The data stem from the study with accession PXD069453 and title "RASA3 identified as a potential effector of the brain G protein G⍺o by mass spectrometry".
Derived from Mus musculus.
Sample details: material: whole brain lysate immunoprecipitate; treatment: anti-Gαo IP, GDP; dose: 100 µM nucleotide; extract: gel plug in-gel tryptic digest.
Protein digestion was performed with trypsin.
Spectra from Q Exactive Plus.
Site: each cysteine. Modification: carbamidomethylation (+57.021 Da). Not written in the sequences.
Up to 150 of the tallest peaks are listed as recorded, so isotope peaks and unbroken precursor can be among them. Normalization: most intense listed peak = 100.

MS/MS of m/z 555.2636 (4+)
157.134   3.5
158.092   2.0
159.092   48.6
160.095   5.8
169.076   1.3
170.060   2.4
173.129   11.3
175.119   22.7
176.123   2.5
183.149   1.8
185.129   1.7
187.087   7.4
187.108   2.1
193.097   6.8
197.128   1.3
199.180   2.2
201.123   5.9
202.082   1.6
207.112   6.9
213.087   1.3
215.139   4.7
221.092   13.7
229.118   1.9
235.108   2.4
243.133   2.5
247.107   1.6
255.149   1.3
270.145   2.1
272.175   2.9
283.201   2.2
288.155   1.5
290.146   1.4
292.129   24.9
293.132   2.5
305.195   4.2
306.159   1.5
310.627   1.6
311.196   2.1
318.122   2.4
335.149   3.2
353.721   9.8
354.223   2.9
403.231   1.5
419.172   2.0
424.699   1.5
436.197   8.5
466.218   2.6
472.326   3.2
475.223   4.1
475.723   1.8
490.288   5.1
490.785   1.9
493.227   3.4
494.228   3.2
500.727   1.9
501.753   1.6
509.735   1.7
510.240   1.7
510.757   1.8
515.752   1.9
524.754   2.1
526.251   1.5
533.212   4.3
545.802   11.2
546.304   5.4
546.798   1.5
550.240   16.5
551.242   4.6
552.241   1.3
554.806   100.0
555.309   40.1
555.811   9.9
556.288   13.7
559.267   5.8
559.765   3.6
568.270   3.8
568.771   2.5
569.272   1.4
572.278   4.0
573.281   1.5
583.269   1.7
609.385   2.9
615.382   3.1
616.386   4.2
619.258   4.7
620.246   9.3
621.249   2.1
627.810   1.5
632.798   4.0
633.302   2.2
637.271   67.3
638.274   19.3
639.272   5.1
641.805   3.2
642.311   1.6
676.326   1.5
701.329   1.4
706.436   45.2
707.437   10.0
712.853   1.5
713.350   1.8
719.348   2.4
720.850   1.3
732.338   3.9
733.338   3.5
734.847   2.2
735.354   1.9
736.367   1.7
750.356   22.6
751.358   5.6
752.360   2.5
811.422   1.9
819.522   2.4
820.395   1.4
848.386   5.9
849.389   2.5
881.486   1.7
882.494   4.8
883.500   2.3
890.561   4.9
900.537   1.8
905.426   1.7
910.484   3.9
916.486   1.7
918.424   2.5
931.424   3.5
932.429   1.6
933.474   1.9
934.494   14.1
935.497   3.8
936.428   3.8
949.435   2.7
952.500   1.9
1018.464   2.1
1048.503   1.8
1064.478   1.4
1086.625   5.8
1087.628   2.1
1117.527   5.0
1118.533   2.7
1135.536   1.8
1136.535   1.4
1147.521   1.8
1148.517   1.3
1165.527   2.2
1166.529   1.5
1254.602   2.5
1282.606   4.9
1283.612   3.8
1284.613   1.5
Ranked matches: {"KRGDDFETVSFWLSNTCR": "99%"}
PTMs: only the fixed ones
Elemental formula: C96H144N28O31S
Theoretical neutral mass: 2217.0273 Da
Mass error: -0.9 ppm
Explained intensity: 47%
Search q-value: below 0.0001
Protein's organism: Mus musculus
Neutral mass: 2217.025 Da
Assigned peaks: y1-NH3 158.092, imm. W 159.092, imm. W+i 160.095, TV-CO internal 173.129, y1 175.119, y1+i 176.123, VS internal 187.108, TV internal 201.123, SN internal 202.082, SF-CO internal 207.112, SF internal 235.108, TVS-H2O internal 270.145, TVS internal 288.155, y5-NH3(2+) 310.627, y2-NH3 318.122, y2 335.149, y3-NH3 419.172, b7(2+) 424.699, y3 436.197, b8-H2O(2+) 466.218, b8(2+) 475.223, b8(2+)+i 475.723, b9-H2O(2+) 515.752, b9(2+) 524.754, y4-NH3 533.212, y4 550.240, y4+i 551.242, y4+2i 552.241, b10-H2O(2+) 559.267, b10-H2O(2+)+i 559.765, b10(2+) 568.270, b10(2+)+i 568.771, b10(2+)+2i 569.272, b5 572.278, b5+i 573.281, y5-H2O 619.258, y5-NH3 620.246, y5-NH3+i 621.249, b11-H2O(2+) 632.798, b11-H2O(2+)+i 633.302, y5 637.271, y5+i 638.274, y5+2i 639.272, b11(2+) 641.805, b11(2+)+i 642.311, b6-H2O 701.329, b6 719.348, y6-H2O 732.338, y6-H2O+i 733.338, b12(2+) 734.847, b12(2+)+i 735.354, y6 750.356, y6+i 751.358, y6+2i 752.360, a7 820.395, b7 848.386, b7+i 849.389, y7-H2O 918.424, b8-H2O 931.424, b8-H2O+i 932.429, y7 936.428, b8 949.435, b9 1048.503, b10-H2O 1117.527, b10-H2O+i 1118.533, b10 1135.536, b10+i 1136.535, a11 1254.602, b11 1282.606, b11+i 1283.612, b11+2i 1284.613